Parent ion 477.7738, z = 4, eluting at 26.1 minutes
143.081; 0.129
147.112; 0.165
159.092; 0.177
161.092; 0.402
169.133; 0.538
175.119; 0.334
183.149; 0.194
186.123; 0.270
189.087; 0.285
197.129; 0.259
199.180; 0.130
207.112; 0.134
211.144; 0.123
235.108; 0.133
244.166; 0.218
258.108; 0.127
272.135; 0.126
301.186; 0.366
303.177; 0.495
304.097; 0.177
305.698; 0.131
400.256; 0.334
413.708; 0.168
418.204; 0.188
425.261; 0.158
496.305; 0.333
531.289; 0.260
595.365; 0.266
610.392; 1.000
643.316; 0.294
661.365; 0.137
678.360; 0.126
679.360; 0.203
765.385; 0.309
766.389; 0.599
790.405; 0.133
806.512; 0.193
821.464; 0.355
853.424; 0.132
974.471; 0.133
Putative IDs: {"KLRNESDMKPVPIVGPK": "90%"}
Chemical formula: C84H146N24O24S
Calculated mass: 1907.0663 Da
Share of listed intensity explained: 30%
Cleavages seen: 7 of 16
Source protein: Saccharopine dehydrogenase-like oxidoreductase (SCCPDH, Q3T067)
Protein's organism: Bos taurus
Observed mass: 1907.066 Da
Peak annotations:
y1+	147.112
y2+	244.166
y3+	301.186
y6++	305.698
y4+	400.256
b7-NH3++	413.708
y5-NH3+	496.305
y6+	610.392
y8+	806.512
b8+	974.471
Probable second peptide in the scan: TSSFLDQR, 2+, precursor 477.24. Ions: y1+ 175.119, b2+ 189.087, y2+ 303.177, y3+ 418.204, y4+ 531.289, y5+ 678.360, y6+ 765.385

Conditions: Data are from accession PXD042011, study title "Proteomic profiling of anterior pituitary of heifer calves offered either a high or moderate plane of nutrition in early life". The biological material was derived from Bos taurus. Sample conditions: material: anterior pituitary; treatment: high plane of nutrition; time: 21 weeks of age. enzyme=trypsin. MS/MS on Q Exactive HF, fragmentation by HCD.